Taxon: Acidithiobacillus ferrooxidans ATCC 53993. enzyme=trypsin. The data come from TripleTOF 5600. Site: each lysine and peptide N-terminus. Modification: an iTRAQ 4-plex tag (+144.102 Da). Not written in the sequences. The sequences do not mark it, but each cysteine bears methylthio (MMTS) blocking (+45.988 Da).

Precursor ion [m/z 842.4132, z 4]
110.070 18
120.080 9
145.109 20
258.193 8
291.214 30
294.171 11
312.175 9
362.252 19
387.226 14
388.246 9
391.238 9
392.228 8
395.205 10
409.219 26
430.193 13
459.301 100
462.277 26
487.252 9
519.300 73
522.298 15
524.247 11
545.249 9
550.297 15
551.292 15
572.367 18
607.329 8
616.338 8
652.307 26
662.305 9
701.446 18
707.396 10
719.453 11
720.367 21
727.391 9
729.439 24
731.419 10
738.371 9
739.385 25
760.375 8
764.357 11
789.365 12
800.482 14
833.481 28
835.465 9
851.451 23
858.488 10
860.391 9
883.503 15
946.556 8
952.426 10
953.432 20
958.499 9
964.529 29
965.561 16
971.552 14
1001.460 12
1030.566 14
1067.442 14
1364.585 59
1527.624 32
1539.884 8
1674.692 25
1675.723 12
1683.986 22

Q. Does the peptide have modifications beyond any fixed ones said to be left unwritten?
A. Negative.

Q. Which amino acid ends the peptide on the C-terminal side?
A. It is arginine (R).

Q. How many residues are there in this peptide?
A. 28 residues.

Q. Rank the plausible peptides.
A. VFAGPIATEITPLTHFYPAEDYHQDYAR (confident, 99%)

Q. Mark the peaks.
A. 519.300 = b(4); 1364.585 = y(11); 1527.624 = y(12); 409.219 = y(3); 462.277 = b(3); 652.307 = y(5); 1674.692 = y(13); 729.439 = b(6); 145.109 = tag ion; 701.446 = a(6); 110.070 = immonium H; 883.503 = b(8)-H2O; 800.482 = b(7); 1030.566 = b(9); 1067.442 = y(8); 789.365 = y(6); 524.247 = y(4); 952.426 = y(7); 120.080 = immonium F; 545.249 = internal-HFYP

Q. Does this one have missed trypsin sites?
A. Count: 0.

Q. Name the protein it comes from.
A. Peptide methionine sulfoxide reductase MsrA (msrA, A0A2W1K2W8), residues 138 to 165.